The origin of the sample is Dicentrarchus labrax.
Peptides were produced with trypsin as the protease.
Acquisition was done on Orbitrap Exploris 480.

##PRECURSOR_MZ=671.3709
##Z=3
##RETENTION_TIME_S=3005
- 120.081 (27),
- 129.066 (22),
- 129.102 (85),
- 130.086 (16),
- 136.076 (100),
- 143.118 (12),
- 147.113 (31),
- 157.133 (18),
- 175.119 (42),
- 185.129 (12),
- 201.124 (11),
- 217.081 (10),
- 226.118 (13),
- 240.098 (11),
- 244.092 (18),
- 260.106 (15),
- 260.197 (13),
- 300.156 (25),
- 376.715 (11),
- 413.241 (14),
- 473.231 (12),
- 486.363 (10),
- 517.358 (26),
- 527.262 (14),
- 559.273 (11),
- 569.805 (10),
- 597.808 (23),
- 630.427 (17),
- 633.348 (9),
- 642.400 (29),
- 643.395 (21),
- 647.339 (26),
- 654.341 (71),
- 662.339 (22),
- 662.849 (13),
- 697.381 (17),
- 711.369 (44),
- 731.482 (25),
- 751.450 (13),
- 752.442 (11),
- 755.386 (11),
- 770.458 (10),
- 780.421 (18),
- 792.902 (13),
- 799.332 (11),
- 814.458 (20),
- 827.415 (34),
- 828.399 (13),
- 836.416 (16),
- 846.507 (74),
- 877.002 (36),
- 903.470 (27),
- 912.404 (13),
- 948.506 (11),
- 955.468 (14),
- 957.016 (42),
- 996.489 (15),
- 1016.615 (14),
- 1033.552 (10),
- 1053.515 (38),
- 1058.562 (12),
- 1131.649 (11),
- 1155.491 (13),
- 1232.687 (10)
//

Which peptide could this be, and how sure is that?
VC[Carbamidomethyl]GRPPITDGIDTLTLKR (prob. 99%)

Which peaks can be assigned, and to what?
y1 = 175.119; y5 = 630.427; y6 = 731.482; y7 = 846.507; y9 = 1016.615; y10 = 1131.649; y11 = 1232.687; y16²⁺ = 877.002; y17²⁺ = 957.016; b2 = 260.106; b4 = 473.231; b7 = 780.421; b9 = 996.489; b10 = 1053.515; b10²⁺ = 527.262; y17-NH3²⁺ = 948.506

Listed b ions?
b2, b4, b7, b9 and b10.

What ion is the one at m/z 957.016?
mz=957.016; ion=y17²⁺; description=the last 17 residues (CGRPPITDGIDTLTLKR), charge 2+

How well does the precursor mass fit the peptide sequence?
Compared with the calculated m/z (671.3701), the error amounts to +1.2 ppm.

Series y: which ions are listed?
y1, y5, y6, y7, y9, y10, y11, y16 and y17.